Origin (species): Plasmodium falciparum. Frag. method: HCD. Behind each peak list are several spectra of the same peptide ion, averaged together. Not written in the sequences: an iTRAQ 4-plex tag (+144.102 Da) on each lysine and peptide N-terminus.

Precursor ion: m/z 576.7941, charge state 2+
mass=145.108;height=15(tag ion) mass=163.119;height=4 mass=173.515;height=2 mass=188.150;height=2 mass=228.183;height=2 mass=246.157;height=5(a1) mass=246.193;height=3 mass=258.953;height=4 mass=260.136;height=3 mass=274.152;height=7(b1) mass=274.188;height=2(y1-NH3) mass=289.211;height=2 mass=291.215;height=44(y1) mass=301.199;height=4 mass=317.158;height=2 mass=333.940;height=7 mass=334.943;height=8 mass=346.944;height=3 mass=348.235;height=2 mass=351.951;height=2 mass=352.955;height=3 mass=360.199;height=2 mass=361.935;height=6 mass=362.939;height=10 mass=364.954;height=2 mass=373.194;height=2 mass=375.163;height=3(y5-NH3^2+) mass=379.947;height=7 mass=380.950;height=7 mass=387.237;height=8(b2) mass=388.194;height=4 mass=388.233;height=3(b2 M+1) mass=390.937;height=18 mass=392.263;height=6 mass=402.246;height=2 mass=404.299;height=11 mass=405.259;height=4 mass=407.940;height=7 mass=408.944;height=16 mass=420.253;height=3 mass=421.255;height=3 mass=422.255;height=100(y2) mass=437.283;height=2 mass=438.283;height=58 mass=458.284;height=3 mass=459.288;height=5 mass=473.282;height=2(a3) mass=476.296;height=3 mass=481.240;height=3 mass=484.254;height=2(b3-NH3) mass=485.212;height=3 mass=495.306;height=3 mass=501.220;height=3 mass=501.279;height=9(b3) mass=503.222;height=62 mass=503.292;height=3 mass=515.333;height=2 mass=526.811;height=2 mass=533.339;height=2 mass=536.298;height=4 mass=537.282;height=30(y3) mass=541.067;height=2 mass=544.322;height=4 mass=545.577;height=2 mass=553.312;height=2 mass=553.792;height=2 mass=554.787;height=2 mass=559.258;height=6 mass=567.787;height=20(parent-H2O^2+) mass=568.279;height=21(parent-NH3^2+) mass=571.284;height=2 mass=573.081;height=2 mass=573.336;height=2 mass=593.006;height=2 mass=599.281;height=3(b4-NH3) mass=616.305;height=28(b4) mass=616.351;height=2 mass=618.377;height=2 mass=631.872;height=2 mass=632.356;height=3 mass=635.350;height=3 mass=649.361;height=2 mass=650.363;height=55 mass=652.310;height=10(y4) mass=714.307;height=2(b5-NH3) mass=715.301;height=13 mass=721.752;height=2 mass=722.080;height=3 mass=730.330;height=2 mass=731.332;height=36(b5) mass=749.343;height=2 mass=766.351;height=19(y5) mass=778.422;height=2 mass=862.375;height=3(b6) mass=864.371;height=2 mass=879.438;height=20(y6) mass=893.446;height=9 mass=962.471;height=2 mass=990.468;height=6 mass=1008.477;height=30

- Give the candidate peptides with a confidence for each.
  EINDDMK
P(correct): 99%

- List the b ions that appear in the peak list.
  b1, b2, b3, b4, b5 and b6.